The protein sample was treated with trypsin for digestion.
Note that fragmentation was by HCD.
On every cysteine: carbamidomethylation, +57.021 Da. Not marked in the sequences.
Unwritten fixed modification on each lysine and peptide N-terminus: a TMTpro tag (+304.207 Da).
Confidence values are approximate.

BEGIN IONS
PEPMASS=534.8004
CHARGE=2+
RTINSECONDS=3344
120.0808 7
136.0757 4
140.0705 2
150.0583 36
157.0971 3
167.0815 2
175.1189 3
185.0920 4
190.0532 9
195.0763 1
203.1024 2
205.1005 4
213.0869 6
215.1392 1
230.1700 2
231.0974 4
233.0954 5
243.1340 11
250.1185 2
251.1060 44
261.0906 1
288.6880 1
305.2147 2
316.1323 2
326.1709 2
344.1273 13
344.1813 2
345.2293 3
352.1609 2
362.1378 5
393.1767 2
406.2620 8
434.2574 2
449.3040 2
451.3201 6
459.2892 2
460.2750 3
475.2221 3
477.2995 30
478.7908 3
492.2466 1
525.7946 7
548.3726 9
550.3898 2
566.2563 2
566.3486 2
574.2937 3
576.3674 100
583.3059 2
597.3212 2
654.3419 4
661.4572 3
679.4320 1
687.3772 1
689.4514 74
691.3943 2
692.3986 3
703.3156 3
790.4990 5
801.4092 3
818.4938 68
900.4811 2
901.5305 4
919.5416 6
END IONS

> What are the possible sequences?
TAVLETM
Probability: 99%

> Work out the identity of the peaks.
  150.0583 y1
  251.1060 y2
  406.2620 b1
  477.2995 b2
  576.3674 b3
  689.4514 b4
  818.4938 b5
  919.5416 b6
  233.0954 y2-H2O
  362.1378 y3-H2O
  475.2221 y4-H2O
  574.2937 y5-H2O
  459.2892 b2-H2O
  901.5305 b6-H2O
  449.3040 a2
  548.3726 a3
  661.4572 a4
  790.4990 a5
  525.7946 prec-H2O^2
  203.1024 int(ET-CO)
  213.0869 int(ET-H2O)
  215.1392 int(LE-CO)
  231.0974 int(ET)
  243.1340 int(LE)
  326.1709 int(LET-H2O)
  344.1813 int(LET)
  305.2147 whole tag

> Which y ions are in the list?
y1 and y2.